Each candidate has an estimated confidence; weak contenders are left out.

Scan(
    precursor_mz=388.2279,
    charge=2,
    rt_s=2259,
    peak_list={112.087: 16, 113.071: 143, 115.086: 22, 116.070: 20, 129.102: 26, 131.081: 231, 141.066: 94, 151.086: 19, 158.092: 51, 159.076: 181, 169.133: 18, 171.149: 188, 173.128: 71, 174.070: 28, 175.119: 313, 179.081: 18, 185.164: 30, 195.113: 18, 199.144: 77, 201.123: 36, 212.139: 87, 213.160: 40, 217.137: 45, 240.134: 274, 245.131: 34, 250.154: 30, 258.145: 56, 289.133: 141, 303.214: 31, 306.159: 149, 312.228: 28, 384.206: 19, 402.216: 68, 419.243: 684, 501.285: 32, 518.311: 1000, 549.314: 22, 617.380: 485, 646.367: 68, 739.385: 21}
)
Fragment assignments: 175.119 (y1 +R), 306.159 (y2 +M), 419.243 (y3 +L), 518.311 (y4 +V), 617.380 (y5 +V), 159.076 (b2 +GT), 258.145 (b3 +V), 158.092 (y1-17), 289.133 (y2-17), 402.216 (y3-17), 501.285 (y4-17), 141.066 (b2-18), 240.134 (b3-18), 131.081 (a2), 171.149 (int VV-28), 173.128 (int TV-28), 185.164 (int VL-28), 199.144 (int VV), 201.123 (int TV), 213.160 (int VL), 217.137 (int LM-28), 245.131 (int LM), 312.228 (int VVL), 112.087 (imm(R-17))
First choice: GTVVLMR (98%)
PTMs: none; Molecular formula: C33H62N10O9S; Share of listed intensity explained: 88%; Bond coverage: 5 of 6; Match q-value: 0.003; Measured neutral mass: 774.441 Da; Order taken from the database: G1-T2

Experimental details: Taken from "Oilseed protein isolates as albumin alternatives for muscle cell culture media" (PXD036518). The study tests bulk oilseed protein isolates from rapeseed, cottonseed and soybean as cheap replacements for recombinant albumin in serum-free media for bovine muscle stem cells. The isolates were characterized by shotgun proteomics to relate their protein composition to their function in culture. The sample: organism: Glycine max; material: soybean protein isolate; extract: alkaline extraction, acid precipitation, soluble at pH 7.2, ultrafiltration 3 kDa. Proteolysis was carried out with trypsin. Measured on Orbitrap Exploris 480 (HCD).